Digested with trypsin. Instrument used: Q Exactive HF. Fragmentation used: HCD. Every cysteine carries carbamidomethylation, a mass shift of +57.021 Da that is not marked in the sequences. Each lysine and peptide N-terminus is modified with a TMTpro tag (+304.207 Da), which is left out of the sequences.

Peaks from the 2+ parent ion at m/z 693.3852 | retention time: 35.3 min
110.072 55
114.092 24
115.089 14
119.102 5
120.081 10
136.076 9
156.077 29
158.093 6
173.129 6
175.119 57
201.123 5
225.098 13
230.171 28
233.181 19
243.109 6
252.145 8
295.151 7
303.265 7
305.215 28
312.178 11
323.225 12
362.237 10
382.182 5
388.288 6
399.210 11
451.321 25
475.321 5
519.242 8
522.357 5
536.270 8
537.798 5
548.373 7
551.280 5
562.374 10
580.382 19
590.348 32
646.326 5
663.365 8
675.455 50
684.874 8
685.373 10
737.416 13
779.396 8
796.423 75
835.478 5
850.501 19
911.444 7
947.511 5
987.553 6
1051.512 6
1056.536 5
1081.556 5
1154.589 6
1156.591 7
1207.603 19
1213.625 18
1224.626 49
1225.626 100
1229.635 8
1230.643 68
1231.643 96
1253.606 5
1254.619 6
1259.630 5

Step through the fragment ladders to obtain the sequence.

The precursor ion at m/z 693.3852 carries charge 2+, so its neutral mass is 1384.756 Da.

Reading from the C-terminal end, the y series starts at water plus a proton (19.018):
y1 175.119: +156.101 = R
y2 312.178: +137.059 = H
y3 399.210: +87.032 = S
y4 536.270: +137.060 = H
y6 796.423: +260.153 = a gap consistent with F + L/I
y7 911.444: +115.021 = D
Going from the last y ion to the whole peptide (MH+): 474.32 = a gap consistent with A + V, or G + L/I, after taking off the terminal +304.21

Reading the b ions from the N-terminus, with a proton (1.007) as the start:
b1 362.237: +361.230 = G with the terminal +304.21
b2 475.321: +113.084 = L/I
b3 590.348: +115.027 = D
b4 737.416: +147.068 = F
b5 850.501: +113.085 = L/I
b6 987.553: +137.052 = H
Interval from the last b ion to the full peptide (MH+ less H2O): 380.20 = a gap (residues unknown)

This spectrum was matched to GLDFLHSHR, which has a computed mass of 1384.754 Da. The steps do not tell L from I, so the letters chosen there are not shown by the ladders.

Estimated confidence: 0.99
Annotated peaks:
110.07 → Imm-H
120.08 → Imm-F
158.09 → y1-NH3
175.12 → y1
295.15 → y2-NH3
305.22 → intact tag
312.18 → y2
362.24 → b1
382.18 → y3-NH3
399.21 → y3
475.32 → b2
519.24 → y4-NH3
536.27 → y4
537.80 → b7(2+)
590.35 → b3
684.87 → prec-NH3(2+)
685.37 → prec-NH3(2+) iso1
737.42 → b4
779.40 → y6-NH3
796.42 → y6
850.50 → b5
911.44 → y7
987.55 → b6